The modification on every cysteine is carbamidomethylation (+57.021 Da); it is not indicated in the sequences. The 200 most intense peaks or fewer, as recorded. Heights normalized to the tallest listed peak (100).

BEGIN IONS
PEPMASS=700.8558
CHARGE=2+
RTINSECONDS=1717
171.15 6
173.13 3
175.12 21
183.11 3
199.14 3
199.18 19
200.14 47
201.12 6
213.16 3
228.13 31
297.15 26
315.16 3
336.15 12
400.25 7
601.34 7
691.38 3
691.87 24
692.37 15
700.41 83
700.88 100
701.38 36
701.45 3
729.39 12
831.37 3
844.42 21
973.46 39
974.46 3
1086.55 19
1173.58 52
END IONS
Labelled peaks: y(10) 1173.58 | a(2) 200.14 | y(8) 973.46 | b(2) 228.13 | b(3)-H2O 297.15 | y(7) 844.42 | y(1) 175.12 | y(9) 1086.55 | y(6) 729.39 | y(5) 601.34 | int(LS) 201.12 | y(8) M+1 974.46 | b(3) 315.16 | int(LS-H2O) 183.11 | int(LS-CO) 173.13
Matches:
1) NLSIEDQAQQVR, 90%
Elemental formula: C57H97N19O22; Theoretical neutral mass: 1399.7056 Da; Bond coverage: 7 of 11; Order taken from the database: N1-L2, A8-V11

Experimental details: Sample conditions: organism: Homo sapiens; material: dental calculus (ancient). Digestion enzyme: trypsin. Spectra were acquired on Q Exactive HF.